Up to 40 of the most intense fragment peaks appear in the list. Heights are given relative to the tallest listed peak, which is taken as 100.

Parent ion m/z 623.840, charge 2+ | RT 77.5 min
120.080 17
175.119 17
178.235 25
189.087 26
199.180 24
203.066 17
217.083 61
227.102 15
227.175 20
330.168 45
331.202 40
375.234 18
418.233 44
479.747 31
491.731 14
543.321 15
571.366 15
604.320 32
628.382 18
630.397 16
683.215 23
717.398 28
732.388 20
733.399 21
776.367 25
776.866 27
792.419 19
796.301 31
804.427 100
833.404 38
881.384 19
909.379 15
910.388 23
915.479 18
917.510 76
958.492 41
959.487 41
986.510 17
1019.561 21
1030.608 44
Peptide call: SEILSLWSPSK
How sure: 99%
Also possible: none found
PTMs: none
Formula: C57H91N13O18
Calculated monoisotopic mass: 1245.6605 Da
Intensity explained: 45%
Bonds covered: 7 of 10
Neutral mass: 1245.665 Da
Explained peaks: 331.202 -> y3+ | 418.233 -> y4+ | 604.320 -> y5+ | 717.398 -> y6+ | 804.427 -> y7+ | 917.510 -> y8+ | 1030.608 -> y9+ | 217.083 -> b2+ | 330.168 -> b3+ | 189.087 -> a2+ | 227.175 -> internal-IL

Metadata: Digestion: trypsin. Spectra were acquired by HCD fragmentation; the instrument was Orbitrap Fusion Lumos.